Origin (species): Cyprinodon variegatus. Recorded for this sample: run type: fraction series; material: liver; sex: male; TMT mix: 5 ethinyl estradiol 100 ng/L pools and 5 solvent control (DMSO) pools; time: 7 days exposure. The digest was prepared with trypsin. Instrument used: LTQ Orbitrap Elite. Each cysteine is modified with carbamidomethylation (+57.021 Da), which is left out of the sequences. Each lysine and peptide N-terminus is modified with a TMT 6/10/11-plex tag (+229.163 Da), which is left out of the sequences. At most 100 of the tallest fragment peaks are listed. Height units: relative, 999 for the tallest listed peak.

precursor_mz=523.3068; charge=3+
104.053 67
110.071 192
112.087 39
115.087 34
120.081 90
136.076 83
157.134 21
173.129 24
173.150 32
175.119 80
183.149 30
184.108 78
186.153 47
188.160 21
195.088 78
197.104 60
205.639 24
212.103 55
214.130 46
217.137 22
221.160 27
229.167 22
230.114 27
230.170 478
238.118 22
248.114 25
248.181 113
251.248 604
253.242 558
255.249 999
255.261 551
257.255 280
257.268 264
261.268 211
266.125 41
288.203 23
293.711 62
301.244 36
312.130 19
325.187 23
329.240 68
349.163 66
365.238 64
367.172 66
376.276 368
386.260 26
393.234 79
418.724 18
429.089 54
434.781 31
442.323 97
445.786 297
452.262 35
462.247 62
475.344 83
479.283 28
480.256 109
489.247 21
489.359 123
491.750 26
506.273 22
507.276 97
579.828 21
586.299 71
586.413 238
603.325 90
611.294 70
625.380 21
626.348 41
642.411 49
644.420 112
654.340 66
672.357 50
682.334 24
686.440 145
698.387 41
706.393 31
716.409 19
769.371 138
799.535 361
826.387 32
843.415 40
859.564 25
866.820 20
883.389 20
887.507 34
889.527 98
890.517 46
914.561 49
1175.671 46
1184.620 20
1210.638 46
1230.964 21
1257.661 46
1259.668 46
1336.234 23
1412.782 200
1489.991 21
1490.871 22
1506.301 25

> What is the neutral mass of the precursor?
1566.899 Da [(m/z − 1.00728) × 3].

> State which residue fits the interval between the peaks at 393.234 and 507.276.
The residue matching the gap of 114.042 is asparagine (N), residue mass 114.043.

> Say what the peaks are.
y1: 376.276
y2: 489.359
y3: 586.413
y3^2: 293.711
y5: 799.535
y6: 914.561
y8: 1175.671
b1: 393.234
b2: 507.276
b3: 654.340
b4: 769.371
b5: 826.387
b6^2: 491.750
y8-NH3^2: 579.828
a1: 365.238
a2: 479.283
a3: 626.348
Imm-R-NH3: 112.087
Imm-F: 120.081
Imm-Y: 136.076
whole tag: 230.170

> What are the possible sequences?
- YNFN(deam)GRPLK 0.99

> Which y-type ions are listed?
y1, y2, y3, y5, y6 and y8.

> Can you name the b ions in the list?
b1, b2, b3, b4, b5 and b6.

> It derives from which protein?
Heterogeneous nuclear ribonucleoprotein M (A0A3Q2DFE2), residues 124 to 132.